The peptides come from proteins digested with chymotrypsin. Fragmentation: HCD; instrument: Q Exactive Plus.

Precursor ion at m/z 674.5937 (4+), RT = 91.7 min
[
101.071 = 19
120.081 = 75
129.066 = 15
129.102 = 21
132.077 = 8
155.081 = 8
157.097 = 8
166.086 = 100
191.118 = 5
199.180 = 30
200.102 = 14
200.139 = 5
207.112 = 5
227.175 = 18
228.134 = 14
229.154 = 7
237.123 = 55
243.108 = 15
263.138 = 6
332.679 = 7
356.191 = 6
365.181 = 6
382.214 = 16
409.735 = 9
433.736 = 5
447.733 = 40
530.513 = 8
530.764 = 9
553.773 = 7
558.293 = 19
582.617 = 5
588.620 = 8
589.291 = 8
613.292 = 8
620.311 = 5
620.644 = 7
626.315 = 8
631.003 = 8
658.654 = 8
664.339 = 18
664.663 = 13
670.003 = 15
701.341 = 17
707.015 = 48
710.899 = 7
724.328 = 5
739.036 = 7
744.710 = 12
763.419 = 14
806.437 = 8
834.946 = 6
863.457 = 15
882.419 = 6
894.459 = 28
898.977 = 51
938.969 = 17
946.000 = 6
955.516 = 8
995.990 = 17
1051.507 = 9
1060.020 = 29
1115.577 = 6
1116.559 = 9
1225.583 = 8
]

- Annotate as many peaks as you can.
  y1 +F 166.09, y2 +A 237.12, y4 +GA 365.18, b2 +GA 129.07, b7++ 332.68, b8 +V 763.42, b8++ 382.21, b9 +M 894.46, b9++ 447.73, b11++ +PD 553.77, b12++ +A 589.29, b17++ 882.42, b17+++ 588.62, b18++ +L 938.97, b18+++ 626.32, b19++ +N 995.99, b20++ +Q 1060.02, b20+++ 707.02, b21++ +L 1116.56, b21+++ 744.71, b3-H2O++ 120.08, b20-NH3++ 1051.51, a2 101.07, int GV-CO 129.10, int GV 157.10, int GAA 200.10, int AK 200.14, int LN 228.13, int NQ 243.11, int LNQ 356.19

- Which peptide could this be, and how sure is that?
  {"GAKNHGVVMPDANKENTLNQLVGAAF": "99%"}